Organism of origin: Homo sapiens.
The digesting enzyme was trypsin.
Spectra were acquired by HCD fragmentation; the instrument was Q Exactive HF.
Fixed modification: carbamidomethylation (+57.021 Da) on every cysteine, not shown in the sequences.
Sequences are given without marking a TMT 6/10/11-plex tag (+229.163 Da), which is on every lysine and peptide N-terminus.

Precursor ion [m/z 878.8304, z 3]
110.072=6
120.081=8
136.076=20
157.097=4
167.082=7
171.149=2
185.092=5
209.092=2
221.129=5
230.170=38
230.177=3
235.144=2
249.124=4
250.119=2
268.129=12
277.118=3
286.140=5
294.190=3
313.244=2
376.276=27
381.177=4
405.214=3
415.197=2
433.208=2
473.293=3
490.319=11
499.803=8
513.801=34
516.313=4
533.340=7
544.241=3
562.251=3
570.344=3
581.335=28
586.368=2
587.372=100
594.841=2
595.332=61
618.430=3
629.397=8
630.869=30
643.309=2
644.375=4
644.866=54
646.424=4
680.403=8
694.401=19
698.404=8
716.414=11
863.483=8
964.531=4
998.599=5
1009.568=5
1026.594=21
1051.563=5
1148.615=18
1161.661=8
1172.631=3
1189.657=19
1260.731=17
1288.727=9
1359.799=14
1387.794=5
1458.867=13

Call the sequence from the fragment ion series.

Converting the precursor at m/z 878.8304 (3+) to neutral mass gives 2633.469 Da.

Stepping through the y ions from the C-terminus, beginning from water plus a proton (19.018):
y1 376.276: +357.258 = K(+229.16)
y2 490.319: +114.043 = N
y3 587.372: +97.053 = P
y4 716.414: +129.042 = E
y5 863.483: +147.069 = F
y6 964.531: +101.048 = T
y7 1051.563: +87.032 = S
y8 1148.615: +97.052 = P
Whole peptide (MH+) minus the last y ion: 1485.86 = a gap that this step does not resolve

Starting from a proton (1.007), the b series reads from the N-terminus:
b2 533.340: +532.333 = perhaps F + R, after taking off the terminal +229.16 (order unknown)
b3 646.424: +113.084 = L/I
b 1026.594: +380.170 = a gap that this step does not resolve
b 1189.657: +163.063 = Y
b 1288.727: +99.070 = V
b 1387.794: +99.067 = V

The complement of y 1148.615 lies 99.07 from b 1387.794: V

Combined: <gap 532.333>L<gap 380.170>YVVVPSTFEPNK. These steps give only the mass of each gap. L is written for L/I.

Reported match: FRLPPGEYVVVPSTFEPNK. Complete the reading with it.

532.333 = (tmt)-FR (calculated 532.332)
380.170 = PPGE (calculated 380.170)
The peptide's calculated mass is 2633.462 Da.

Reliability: 99%
What each peak is:
| m/z | ion |
|---|---|
| 376.276 | y(1) |
| 490.319 | y(2) |
| 587.372 | y(3) |
| 294.190 | y(3)^2 |
| 716.414 | y(4) |
| 863.483 | y(5) |
| 964.531 | y(6) |
| 1051.563 | y(7) |
| 1148.615 | y(8) |
| 533.340 | b(2) |
| 646.424 | b(3) |
| 1026.594 | b(7) |
| 513.801 | b(7)^2 |
| 1189.657 | b(8) |
| 595.332 | b(8)^2 |
| 1288.727 | b(9) |
| 644.866 | b(9)^2 |
| 1387.794 | b(10) |
| 694.401 | b(10)^2 |
| 473.293 | y(2)-NH3 |
| 570.344 | y(3)-NH3 |
| 698.404 | y(4)-H2O |
| 516.313 | b(2)-NH3 |
| 629.397 | b(3)-NH3 |
| 1009.568 | b(7)-NH3 |
| 1172.631 | b(8)-NH3 |
| 618.430 | a(3) |
| 998.599 | a(7) |
| 1161.661 | a(8) |
| 1260.731 | a(9) |
| 1359.799 | a(10) |
| 157.097 | PS-CO internal |
| 167.082 | PS-H2O internal |
| 185.092 | PS internal |
| 221.129 | TF-CO internal |
| 249.124 | TF internal |
| 268.129 | PST-H2O internal |
| 277.118 | FE internal |
| 286.140 | PST internal |
| 381.177 | PPGE internal |
| 433.208 | PSTF internal |
| 544.241 | PPGEY internal |
| 562.251 | PSTFE internal |
| 643.309 | PPGEYV internal |
| 120.081 | immonium F |
| 136.076 | immonium Y |
| 230.170 | tag ion |